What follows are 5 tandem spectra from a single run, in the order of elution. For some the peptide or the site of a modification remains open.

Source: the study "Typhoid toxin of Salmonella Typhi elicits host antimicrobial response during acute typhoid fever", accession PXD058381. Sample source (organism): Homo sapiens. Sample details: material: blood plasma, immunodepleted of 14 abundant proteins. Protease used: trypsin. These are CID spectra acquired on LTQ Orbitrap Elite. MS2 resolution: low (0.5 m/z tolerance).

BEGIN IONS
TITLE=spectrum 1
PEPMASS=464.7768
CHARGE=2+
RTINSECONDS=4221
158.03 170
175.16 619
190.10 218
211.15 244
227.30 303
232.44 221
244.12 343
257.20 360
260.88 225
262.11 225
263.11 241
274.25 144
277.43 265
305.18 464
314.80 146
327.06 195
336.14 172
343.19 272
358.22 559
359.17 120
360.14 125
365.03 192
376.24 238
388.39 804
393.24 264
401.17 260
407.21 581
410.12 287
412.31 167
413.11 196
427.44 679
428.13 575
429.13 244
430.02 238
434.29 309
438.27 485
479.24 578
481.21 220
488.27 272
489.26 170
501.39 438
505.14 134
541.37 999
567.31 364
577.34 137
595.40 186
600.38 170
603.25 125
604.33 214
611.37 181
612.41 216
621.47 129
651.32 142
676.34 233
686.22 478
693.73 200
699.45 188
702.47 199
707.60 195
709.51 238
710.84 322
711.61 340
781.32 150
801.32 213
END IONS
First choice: [+27.9949]-GQTLLAVAK
Confidence: 0.70
Not ruled out: DQLALAIGK [0.15]; anything else [0.15]
Explained peaks (top candidate): y4+ 388.39; y5+ 501.39; y7++ 358.22; b4+ 428.13; b5+ 541.37; b6+ 612.41; b7+ 711.61; b6-NH3+ 595.40

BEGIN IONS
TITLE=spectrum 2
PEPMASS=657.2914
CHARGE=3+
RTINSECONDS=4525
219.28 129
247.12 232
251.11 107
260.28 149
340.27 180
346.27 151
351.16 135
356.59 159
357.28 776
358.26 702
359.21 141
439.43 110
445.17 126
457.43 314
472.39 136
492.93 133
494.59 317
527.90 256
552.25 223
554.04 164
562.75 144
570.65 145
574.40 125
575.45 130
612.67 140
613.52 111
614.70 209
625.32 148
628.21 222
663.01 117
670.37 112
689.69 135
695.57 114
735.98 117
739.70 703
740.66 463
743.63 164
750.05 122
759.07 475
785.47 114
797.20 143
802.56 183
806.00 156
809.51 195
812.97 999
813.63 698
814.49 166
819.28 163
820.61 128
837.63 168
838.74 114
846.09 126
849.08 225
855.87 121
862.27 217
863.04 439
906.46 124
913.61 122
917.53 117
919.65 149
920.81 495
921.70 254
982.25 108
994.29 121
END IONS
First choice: MDVFSQN[+0.9840]MFC[+57.0215]AGHPSLK
Confidence: 0.40
Not ruled out: MDVFSQ[+0.9840]NMFC[+57.0215]AGHPSLK [0.15]; anything else [0.45]
Explained peaks (top candidate): y2+ 260.28; y10++ 574.40; y13++ 739.70; y14++ 812.97; b2+ 247.12; b3+ 346.27; b15++ 855.87; b12++ or y12++ 695.57

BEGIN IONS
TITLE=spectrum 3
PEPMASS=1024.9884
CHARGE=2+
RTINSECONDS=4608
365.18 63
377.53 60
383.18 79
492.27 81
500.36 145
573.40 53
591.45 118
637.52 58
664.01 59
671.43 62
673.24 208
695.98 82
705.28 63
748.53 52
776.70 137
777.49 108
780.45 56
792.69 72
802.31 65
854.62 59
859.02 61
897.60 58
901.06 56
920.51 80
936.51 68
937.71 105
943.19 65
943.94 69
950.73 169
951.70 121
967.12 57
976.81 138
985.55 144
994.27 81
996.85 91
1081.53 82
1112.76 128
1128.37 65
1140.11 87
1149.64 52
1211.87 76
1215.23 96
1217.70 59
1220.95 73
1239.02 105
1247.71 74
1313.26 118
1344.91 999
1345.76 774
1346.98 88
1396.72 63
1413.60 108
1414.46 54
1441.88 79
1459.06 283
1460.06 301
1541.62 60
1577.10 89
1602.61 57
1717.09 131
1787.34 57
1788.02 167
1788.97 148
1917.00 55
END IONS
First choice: [+27.9949]-DTSC[+57.0215]VNPPTVQNAYIVSR
Confidence: 0.75
Not ruled out: DTS[+27.9949]C[+57.0215]VNPPTVQNAYIVSR [0.10]; anything else [0.15]
Protein match: Complement factor H (CFH, P08603)
Explained peaks (top candidate): y5+ 637.52; y8+ 950.73; y12+ 1344.91; y12++ 673.24; y13+ 1459.06; b4+ 492.27; b5+ 591.45; b16+ 1788.02; y12-H2O++ 664.01; y13-NH3+ 1441.88; b5-H2O+ 573.40; b10-H2O+ 1081.53; y8+ iso1 951.70; y12+ iso1 1345.76; y13+ iso1 1460.06; b16+ iso1 1788.97

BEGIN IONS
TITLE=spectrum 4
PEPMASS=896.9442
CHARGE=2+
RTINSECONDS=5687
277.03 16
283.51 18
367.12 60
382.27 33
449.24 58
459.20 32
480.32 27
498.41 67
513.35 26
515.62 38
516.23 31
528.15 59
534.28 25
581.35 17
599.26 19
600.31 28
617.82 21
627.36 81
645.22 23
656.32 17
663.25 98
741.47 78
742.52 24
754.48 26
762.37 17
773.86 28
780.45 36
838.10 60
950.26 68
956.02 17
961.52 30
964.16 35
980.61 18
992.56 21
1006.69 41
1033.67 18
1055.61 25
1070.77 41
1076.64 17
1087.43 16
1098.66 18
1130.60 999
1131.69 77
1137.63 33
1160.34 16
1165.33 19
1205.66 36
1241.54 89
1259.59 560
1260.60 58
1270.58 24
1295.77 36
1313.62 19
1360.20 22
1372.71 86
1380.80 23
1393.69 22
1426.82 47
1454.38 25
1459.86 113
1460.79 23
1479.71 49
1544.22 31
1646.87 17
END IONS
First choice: FSVSIEPEYNFIGYK
Confidence: 0.99
Calculated monoisotopic mass: 1791.8720 Da
Mass error: +1.1 ppm
Backbone bonds with an ion: 9 of 14
Protein match: Complement C5 (C5, P01031)
Specificity: one end was not made by the enzyme
Explained peaks: y3+ 367.12; y4+ 480.32; y5+ 627.36; y6+ 741.47; y9+ 1130.60; y10+ 1259.59; y11+ 1372.71; y12+ 1459.86; b5+ 534.28; b6+ 663.25; b11+ 1313.62; b12+ 1426.82; b14+ 1646.87; y10-H2O+ 1241.54; b5-H2O+ 516.23; b6-H2O+ 645.22; b11-H2O+ 1295.77; y9+ iso1 1131.69; y10+ iso1 1260.60; y12+ iso1 1460.79

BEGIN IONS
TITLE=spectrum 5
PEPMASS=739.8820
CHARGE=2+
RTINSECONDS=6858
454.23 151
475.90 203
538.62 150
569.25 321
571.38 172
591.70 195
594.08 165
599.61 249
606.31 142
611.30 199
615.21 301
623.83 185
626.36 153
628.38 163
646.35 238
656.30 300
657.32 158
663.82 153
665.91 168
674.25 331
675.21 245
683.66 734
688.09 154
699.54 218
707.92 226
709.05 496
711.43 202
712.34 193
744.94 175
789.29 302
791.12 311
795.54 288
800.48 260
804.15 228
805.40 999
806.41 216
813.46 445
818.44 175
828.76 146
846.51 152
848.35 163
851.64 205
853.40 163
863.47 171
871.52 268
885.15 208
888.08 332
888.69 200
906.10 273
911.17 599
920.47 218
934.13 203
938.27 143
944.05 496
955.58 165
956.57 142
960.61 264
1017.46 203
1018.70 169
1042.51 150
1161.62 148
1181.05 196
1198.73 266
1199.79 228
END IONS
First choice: VTLTC[+57.0215]VAPLSGVDF
Confidence: 0.50
Not ruled out: anything else [0.50]
Explained peaks: y8+ 805.40; b6+ 674.25; b9+ 955.58; b10+ 1042.51; b12+ 1198.73; b6-H2O+ 656.30; a6+ 646.35; b6-H2O+ iso1 657.32; y8+ iso1 806.41; b12+ iso1 1199.79